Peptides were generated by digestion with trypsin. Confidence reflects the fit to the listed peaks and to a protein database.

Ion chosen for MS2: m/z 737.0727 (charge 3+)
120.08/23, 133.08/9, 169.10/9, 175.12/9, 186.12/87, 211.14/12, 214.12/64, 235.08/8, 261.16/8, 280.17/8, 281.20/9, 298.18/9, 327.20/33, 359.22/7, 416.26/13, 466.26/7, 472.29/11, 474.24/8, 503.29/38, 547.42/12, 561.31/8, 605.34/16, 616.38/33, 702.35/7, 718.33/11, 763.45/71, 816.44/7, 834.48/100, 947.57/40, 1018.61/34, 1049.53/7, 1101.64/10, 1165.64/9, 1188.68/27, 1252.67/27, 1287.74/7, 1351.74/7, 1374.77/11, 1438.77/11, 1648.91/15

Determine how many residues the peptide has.
Number of residues: 21.

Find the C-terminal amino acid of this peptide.
The residue is arginine (R).

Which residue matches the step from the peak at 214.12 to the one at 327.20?
The match is leucine or isoleucine (L/I): gap 113.08, residue mass 113.08.

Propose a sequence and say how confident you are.
NVIFSPLSVSM[Oxidation]ALAFLSLGAR
Estimated confidence: 0.99
Other possibilities: none close

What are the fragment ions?
175.12: y1
503.29: y5
616.38: y6
763.45: y7
834.48: y8
947.57: y9
1018.61: y10
1165.64: y11
1252.67: y12
1351.74: y13
1438.77: y14
1648.91: y16
214.12: b2
327.20: b3
561.31: b5
1101.64: y11-CH4SO
1188.68: y12-CH4SO
1287.74: y13-CH4SO
1374.77: y14-CH4SO
816.44: y16-NH3^2+
186.12: a2
211.14: int(PL)
280.17: int(SPL-H2O)
298.18: int(SPL)
120.08: imm F

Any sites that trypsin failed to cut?
Zero missed sites.

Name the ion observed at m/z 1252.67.
At m/z 1252.67: y12, corresponding to the last 12 residues (SMALAFLSLGAR), charge 1+.

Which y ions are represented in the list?
y1, y5, y6, y7, y8, y9, y10, y11, y12, y13, y14 and y16.